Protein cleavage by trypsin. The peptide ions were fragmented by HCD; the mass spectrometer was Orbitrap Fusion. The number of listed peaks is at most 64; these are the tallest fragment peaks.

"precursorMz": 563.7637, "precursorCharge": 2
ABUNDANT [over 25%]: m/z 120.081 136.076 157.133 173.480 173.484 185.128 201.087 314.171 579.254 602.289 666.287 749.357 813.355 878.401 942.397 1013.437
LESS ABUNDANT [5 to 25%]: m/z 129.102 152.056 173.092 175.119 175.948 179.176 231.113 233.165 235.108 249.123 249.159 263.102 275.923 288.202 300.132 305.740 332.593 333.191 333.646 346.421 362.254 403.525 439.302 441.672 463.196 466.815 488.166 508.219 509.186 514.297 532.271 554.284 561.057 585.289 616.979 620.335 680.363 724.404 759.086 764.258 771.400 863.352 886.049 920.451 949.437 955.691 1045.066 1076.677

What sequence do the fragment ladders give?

Neutral precursor mass: 1125.513 Da, from m/z 563.7637 at charge 2+.

Here is the y series, read from the C-terminus and starting from water plus a proton (19.018):
y1 175.119: +156.101 = R
y(n) 508.219: +333.100 = possibly M(+15.99) + W
y(n) 579.254: +71.035 = A
y(n) 666.287: +87.033 = S
y(n) 813.355: +147.068 = F
y(n) 942.397: +129.042 = E
y(n) 1013.437: +71.040 = A
Difference between MH+ and the last y ion: 113.08 = L/I

b fragments, read from the N-terminus, starting with one proton (1.007):
b2 185.128: +184.121 = possibly A + L/I
b3 314.171: +129.043 = E

Putting the steps together: LAEFSA[333.100 Da]R. This is not a full sequence. Each L may be isoleucine.

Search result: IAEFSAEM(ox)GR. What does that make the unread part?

- EM(ox)G: calculated 333.099, observed 333.100
Calculated mass 1125.512 Da; observed 1125.513 Da.

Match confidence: 99%
Peak annotations: 120.08 = F immonium, 157.13 = a(2), 173.09 = int AE-CO, 175.12 = y(1), 185.13 = b(2), 201.09 = int AE, 235.11 = int FS, 314.17 = b(3), 333.65 = y(6)++, 508.22 = y(4), 579.25 = y(5), 602.29 = y(6)-CH4SO, 666.29 = y(6), 749.36 = y(7)-CH4SO, 813.36 = y(7), 878.40 = y(8)-CH4SO, 942.40 = y(8), 949.44 = y(9)-CH4SO, 1013.44 = y(9)